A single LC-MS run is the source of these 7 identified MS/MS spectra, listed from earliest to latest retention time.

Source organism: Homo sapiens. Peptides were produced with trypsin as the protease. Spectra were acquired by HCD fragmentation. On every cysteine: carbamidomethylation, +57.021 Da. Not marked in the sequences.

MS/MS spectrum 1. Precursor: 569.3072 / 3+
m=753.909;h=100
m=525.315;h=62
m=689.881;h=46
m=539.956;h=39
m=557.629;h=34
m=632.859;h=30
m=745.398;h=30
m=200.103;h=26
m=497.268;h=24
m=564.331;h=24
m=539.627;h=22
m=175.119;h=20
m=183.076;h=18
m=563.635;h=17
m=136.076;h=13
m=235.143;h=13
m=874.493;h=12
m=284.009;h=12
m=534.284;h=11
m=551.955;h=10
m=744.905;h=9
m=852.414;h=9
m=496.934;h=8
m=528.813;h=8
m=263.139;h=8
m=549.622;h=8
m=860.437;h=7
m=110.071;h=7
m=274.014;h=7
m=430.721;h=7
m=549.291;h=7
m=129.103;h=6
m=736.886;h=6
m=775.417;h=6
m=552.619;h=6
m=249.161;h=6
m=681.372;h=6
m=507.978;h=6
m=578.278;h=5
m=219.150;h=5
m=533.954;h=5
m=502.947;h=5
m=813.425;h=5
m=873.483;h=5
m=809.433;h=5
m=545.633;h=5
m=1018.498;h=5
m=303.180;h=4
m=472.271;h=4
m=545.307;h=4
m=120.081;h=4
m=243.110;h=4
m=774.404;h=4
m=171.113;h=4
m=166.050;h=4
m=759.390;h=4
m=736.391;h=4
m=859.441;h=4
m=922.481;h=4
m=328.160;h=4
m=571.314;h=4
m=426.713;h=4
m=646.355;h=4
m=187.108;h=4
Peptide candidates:
- AQQNHALLERELQR (very strong)
Protein match: DNA-directed RNA polymerase III subunit RPC5 (POLR3E, Q9NVU0) | Residues whose order the peaks leave open: L8-R10, E11-L12
Peaks accounted for:
175.119	y1
303.180	y2
545.307	y4
472.271	y7 2+
528.813	y8 2+
564.331	y9 2+
632.859	y10 2+
689.881	y11 2+
753.909	y12 2+
502.947	y12 3+
545.633	y13 3+
200.103	b2
328.160	b3
813.425	y6-NH3
681.372	y11-NH3 2+
744.905	y12-H2O 2+
745.398	y12-NH3 2+
809.433	y13-NH3 2+
183.076	b2-NH3
859.441	b8-NH3
563.635	precursor-NH3 3+
243.110	QN internal
110.071	Imm-H

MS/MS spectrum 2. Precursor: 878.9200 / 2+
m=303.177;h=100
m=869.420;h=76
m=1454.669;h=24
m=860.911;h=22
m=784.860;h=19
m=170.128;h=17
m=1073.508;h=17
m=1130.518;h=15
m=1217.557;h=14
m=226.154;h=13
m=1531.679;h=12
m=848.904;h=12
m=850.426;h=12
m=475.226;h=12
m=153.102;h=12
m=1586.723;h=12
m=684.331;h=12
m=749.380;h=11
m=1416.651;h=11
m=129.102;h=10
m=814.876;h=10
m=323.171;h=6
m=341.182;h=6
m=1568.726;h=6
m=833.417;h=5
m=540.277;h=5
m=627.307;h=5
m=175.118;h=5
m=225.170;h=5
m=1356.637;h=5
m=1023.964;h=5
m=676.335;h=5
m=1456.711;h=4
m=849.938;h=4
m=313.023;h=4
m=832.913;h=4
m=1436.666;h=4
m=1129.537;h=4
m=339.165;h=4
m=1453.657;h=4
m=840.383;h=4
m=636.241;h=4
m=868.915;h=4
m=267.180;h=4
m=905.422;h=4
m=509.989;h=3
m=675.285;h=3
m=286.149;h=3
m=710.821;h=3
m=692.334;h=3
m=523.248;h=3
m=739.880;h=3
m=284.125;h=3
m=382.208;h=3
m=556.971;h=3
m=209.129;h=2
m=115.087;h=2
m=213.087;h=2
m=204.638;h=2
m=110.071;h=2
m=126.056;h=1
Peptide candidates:
- KPDAQSGPAGLVCGDQ(+0.98)R (very strong)
Protein match: DNA-directed RNA polymerase III subunit RPC5 (POLR3E, Q9NVU0) | Residues whose order the peaks leave open: A4-Q5, P8-A9, G10-V12, C13-D15
Peaks accounted for:
175.118	y1
636.241	y5
905.422	y8
1073.508	y10
1130.518	y11
1217.557	y12
1416.651	y14
1531.679	y15
814.876	y16 2+
226.154	b2
341.182	b3
540.277	b5
627.307	b6
684.331	b7
1453.657	b15
286.149	y2-H2O
209.129	b2-NH3
323.171	b3-H2O
523.248	b5-NH3
284.125	PDA internal

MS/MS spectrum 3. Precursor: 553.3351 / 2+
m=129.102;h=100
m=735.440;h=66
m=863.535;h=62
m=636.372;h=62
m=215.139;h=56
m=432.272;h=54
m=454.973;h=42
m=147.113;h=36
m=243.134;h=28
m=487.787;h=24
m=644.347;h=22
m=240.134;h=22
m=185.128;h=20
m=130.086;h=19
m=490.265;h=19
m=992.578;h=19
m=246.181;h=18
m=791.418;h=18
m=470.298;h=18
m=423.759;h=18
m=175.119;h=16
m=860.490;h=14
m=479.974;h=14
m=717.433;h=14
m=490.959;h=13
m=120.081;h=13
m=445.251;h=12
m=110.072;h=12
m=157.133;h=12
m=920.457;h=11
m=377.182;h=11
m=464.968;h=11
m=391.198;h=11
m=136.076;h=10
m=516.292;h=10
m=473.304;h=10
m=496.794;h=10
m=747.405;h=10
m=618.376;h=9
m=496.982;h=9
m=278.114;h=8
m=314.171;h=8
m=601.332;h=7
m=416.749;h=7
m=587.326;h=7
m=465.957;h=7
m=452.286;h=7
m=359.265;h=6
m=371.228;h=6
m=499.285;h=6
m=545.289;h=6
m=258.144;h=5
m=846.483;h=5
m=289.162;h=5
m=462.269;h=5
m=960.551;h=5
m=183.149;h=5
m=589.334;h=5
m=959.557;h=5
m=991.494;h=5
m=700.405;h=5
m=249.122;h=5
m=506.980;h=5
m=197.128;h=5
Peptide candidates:
- LEKVYNLVK (very strong)
Protein match: DNA-directed RNA polymerase III subunit RPC5 (POLR3E, Q9NVU0) | Residues whose order the peaks leave open: none
Peaks accounted for:
147.113	y1
246.181	y2
359.265	y3
473.304	y4
636.372	y5
735.440	y6
863.535	y7
432.272	y7 2+
992.578	y8
496.794	y8 2+
243.134	b2
371.228	b3
470.298	b4
747.405	b6
860.490	b7
959.557	b8
129.102	y1-H2O
130.086	y1-NH3
423.759	y7-NH3 2+
487.787	y8-H2O 2+
452.286	b4-H2O
215.139	a2
240.134	EK-H2O internal
258.144	EK internal
278.114	YN internal
377.182	VYN internal
391.198	YNL internal
490.265	VYNL internal
136.076	Imm-Y

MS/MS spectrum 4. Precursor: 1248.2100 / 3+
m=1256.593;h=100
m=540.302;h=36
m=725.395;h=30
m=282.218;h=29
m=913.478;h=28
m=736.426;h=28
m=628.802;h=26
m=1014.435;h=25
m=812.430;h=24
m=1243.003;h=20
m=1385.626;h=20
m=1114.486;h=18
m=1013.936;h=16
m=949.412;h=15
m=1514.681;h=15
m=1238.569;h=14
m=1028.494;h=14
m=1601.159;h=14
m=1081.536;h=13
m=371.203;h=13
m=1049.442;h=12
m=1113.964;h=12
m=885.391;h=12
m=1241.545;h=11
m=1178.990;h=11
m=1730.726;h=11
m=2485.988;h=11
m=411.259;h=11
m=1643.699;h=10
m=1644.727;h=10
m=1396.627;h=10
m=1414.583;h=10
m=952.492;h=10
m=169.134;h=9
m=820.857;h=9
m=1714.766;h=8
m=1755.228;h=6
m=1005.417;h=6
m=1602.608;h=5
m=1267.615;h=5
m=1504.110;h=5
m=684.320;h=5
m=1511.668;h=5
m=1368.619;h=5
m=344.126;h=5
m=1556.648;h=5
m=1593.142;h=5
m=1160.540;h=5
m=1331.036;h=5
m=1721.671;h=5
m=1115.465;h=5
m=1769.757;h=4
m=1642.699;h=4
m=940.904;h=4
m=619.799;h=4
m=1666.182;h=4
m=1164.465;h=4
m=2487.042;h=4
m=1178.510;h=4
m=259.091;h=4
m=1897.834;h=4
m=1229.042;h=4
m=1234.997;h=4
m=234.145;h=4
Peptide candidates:
- (+42.01)-IKEEPVSEEGEEDEEQEAEEEPMDTSPSGLHSK (strong)
Protein match: DNA-directed RNA polymerase III subunit RPC5 (POLR3E, Q9NVU0) | Residues whose order the peaks leave open: I1-E4, P5-D13, E15-E17, P22-M23, P27-L30, S32-K33
Peaks accounted for:
234.145	y2
371.203	y3
725.395	y7
812.430	y8
913.478	y9
1028.494	y10
1256.593	y12
628.802	y12 2+
1385.626	y13
1514.681	y14
1643.699	y15
1714.766	y16
1115.465	y20 2+
1601.159	y29 2+
1642.699	b14
2487.042	b21
1755.228	b31 2+
1238.569	y12-H2O
619.799	y12-H2O 2+
1368.619	y13-NH3
684.320	y13-H2O 2+
1164.465	y21-NH3 2+
1721.671	y31-NH3 2+
1234.997	b21-H2O 2+
1593.142	b28-NH3 2+
259.091	EE internal
344.126	PMD internal

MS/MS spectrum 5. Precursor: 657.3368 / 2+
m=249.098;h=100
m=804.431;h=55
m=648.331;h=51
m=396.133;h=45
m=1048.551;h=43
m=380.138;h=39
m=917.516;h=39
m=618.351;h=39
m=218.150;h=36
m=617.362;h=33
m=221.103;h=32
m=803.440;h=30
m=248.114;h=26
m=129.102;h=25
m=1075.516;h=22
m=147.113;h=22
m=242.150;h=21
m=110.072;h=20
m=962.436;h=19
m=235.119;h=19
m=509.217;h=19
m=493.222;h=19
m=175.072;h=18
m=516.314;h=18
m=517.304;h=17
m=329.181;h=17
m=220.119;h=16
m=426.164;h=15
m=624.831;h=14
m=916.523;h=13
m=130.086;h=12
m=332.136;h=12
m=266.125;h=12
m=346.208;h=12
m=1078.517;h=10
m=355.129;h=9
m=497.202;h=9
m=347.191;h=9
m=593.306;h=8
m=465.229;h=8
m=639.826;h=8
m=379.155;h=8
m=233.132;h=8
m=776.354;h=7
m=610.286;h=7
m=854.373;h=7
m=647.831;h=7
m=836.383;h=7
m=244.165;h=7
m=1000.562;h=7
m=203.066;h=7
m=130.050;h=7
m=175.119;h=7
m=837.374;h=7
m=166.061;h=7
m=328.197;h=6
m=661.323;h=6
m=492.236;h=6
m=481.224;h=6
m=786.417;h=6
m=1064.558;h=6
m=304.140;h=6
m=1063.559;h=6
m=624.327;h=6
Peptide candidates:
- QHMLWTGIQ(+0.98)AK (very strong)
Protein match: DNA-directed RNA polymerase III subunit RPC5 (POLR3E, Q9NVU0) | Residues whose order the peaks leave open: G7-I8
Peaks accounted for:
147.113	y1
218.150	y2
347.191	y3
517.304	y5
618.351	y6
804.431	y7
917.516	y8
1048.551	y9
593.306	y10 2+
266.125	b2
129.102	y1-H2O
130.086	y1-NH3
329.181	y3-H2O
786.417	y7-H2O
248.114	b2-H2O
249.098	b2-NH3
379.155	b3-H2O
380.138	b3-NH3
492.236	b4-H2O
493.222	b4-NH3
836.383	b7-H2O
837.374	b7-NH3
1078.517	b9-H2O
648.331	precursor-H2O 2+
110.072	Imm-H

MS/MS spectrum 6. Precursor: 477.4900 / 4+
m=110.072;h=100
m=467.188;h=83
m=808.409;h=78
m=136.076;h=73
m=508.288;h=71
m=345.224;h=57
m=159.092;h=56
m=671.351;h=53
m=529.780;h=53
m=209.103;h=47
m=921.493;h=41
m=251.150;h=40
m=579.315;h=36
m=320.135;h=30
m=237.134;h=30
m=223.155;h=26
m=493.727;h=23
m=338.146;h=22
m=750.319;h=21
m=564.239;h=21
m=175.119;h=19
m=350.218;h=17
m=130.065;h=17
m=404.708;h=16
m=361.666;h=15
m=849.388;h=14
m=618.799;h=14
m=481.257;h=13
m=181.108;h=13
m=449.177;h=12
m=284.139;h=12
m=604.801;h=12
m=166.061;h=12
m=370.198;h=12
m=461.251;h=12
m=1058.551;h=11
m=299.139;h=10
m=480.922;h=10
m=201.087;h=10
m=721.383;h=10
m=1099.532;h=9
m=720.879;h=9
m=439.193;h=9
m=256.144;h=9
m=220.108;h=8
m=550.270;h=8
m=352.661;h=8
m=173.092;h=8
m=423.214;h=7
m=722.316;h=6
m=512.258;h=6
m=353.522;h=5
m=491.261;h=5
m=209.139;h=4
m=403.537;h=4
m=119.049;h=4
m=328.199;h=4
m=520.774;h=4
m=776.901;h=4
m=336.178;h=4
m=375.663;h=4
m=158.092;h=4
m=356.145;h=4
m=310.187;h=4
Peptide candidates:
- HAEEPWVHLHYYGLR (very strong)
Protein match: DNA-directed RNA polymerase III subunit RPC5 (POLR3E, Q9NVU0) | Residues whose order the peaks leave open: H1-A2, G13-L14
Peaks accounted for:
175.119	y1
345.224	y3
508.288	y4
671.351	y5
336.178	y5 2+
808.409	y6
404.708	y6 2+
921.493	y7
461.251	y7 2+
1058.551	y8
529.780	y8 2+
353.522	y8 3+
579.315	y9 2+
720.879	y11 2+
480.922	y11 3+
209.103	b2
338.146	b3
467.188	b4
564.239	b5
750.319	b6
375.663	b6 2+
849.388	b7
493.727	b8 2+
1099.532	b9
550.270	b9 2+
618.799	b10 2+
158.092	y1-NH3
328.199	y3-NH3
491.261	y4-NH3
320.135	b3-H2O
449.177	b4-H2O
181.108	a2
439.193	a4
173.092	AE-CO internal
201.087	AE internal
209.139	VH-CO internal
223.155	HL-CO internal
237.134	VH internal
251.150	HL internal
256.144	PW-CO internal
284.139	PW internal
350.218	VHL internal
356.145	EEP internal
423.214	WVH internal
110.072	Imm-H
136.076	Imm-Y
159.092	Imm-W
481.257	y11 3+ isotope
721.383	y11 2+ isotope

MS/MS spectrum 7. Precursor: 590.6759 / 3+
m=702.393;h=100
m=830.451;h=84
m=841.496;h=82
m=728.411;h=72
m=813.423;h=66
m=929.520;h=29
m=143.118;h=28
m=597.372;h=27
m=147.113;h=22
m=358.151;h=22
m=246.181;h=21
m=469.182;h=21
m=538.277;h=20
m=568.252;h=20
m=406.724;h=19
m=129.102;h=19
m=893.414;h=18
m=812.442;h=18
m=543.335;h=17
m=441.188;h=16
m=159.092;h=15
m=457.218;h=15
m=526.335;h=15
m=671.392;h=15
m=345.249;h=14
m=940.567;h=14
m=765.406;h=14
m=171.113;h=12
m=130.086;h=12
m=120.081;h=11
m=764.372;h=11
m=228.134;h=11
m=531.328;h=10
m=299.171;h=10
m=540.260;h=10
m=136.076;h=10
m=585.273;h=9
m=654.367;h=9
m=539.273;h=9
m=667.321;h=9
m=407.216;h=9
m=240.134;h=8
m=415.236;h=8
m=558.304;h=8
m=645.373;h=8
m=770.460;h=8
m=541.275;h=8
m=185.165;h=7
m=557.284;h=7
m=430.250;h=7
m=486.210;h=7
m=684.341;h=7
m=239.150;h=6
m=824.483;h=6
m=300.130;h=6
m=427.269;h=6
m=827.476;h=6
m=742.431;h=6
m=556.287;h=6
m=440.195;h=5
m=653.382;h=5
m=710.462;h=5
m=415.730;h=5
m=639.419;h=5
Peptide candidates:
- GIQKVAMLVQGNWVVK (very strong)
Protein match: DNA-directed RNA polymerase III subunit RPC5 (POLR3E, Q9NVU0) | Residues whose order the peaks leave open: G1-I2
Peaks accounted for:
147.113	y1
246.181	y2
345.249	y3
531.328	y4
645.373	y5
702.393	y6
830.451	y7
415.730	y7 2+
929.520	y8
171.113	b2
299.171	b3
427.269	b4
526.335	b5
597.372	b6
728.411	b7
841.496	b8
940.567	b9
129.102	y1-H2O
130.086	y1-NH3
813.423	y7-NH3
407.216	y7-NH3 2+
143.118	a2
228.134	VQ internal
300.130	QGN internal
358.151	GNW internal
415.236	VAML internal
430.250	KVAM internal
457.218	GNWV internal
486.210	QGNW internal
159.092	Imm-W